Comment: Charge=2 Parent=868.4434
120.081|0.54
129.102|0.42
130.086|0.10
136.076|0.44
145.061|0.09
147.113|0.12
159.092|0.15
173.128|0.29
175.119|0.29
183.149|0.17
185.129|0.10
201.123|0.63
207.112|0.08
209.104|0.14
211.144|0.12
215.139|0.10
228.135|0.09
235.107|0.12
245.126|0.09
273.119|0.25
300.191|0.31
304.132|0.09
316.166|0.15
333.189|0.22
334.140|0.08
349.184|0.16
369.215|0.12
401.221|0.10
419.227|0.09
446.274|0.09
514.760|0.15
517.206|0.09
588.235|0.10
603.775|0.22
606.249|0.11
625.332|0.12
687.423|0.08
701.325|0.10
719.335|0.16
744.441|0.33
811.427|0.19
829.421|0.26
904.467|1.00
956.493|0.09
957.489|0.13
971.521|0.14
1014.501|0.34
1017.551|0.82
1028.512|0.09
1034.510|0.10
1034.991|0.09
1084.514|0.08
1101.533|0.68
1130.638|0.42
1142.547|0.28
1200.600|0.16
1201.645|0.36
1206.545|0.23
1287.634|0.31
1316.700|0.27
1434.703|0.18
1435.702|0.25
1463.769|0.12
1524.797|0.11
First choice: SGQFDALIC(cam)GGALITGR
Certainty: 0.65
Also possible: SGQFDALIC(cam)GGALLTGR (0.35)
Mass alone cannot separate the I and L versions.
Measured neutral mass: 1734.872 Da
Assigned peaks (top candidate): 120.081 = F immonium, 145.061 = b2, 175.119 = y1, 245.126 = a3, 273.119 = b3, 316.166 = y3-NH3, 333.189 = y3, 334.140 = int(FDA), 446.274 = y4, 517.206 = b5-H2O, 588.235 = b6-H2O, 606.249 = b6, 687.423 = y7, 701.325 = b7-H2O, 719.335 = b7, 744.441 = y8, 904.467 = y9, 1017.551 = y10, 1130.638 = y11, 1316.700 = y13, 1463.769 = y14
Further peaks fit a co-eluting peptide: SLVFSVSGQGFYLSSR/2 at m/z 867.45, with 201.123 = b2, 300.191 = b3, 349.184 = y3, 625.332 = y5, 829.421 = y7, 1014.501 = y9, 1101.533 = y10, 1200.600 = y11, 1287.634 = y12, 1434.703 = y13

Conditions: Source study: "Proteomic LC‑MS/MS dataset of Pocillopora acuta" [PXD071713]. The sample is from Pocillopora acuta. The peptides come from proteins digested with trypsin. MS instrument: Q Exactive HF | fragmentation: HCD.